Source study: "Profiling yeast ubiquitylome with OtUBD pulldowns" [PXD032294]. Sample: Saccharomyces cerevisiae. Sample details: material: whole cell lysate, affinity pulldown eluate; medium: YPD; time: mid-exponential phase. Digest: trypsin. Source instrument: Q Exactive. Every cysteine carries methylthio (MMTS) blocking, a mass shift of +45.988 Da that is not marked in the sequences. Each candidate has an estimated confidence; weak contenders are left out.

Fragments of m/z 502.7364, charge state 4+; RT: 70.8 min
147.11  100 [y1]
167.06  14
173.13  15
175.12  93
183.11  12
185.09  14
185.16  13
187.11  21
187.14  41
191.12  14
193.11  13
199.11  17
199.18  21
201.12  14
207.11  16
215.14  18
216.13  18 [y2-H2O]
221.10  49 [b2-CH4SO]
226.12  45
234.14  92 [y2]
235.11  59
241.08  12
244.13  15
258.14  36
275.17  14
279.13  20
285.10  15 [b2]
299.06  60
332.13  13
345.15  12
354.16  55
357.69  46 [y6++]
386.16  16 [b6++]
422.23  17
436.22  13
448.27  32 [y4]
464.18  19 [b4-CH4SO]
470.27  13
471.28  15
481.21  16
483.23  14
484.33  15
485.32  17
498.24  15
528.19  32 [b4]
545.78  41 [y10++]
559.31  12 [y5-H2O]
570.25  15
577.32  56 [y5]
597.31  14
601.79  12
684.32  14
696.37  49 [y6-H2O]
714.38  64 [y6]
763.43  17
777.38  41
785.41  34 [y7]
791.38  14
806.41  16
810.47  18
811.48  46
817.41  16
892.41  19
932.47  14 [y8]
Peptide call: HM[+15.9949]QDKDFSAFAHETISK, high
PTMs: oxidation on M2; Chemical formula: C87H130N24O29S; Monoisotopic mass: 2006.9156 Da; Backbone bonds with an ion: 11 of 16; Source protein: Nucleolar pre-ribosomal-associated protein 1 (URB1, P34241); Residues: 1067-1083; Organism: Saccharomyces cerevisiae; Residues whose order the peaks leave open: H1-M2, Q3-D4, K5-D6, S8-A9, T14-I15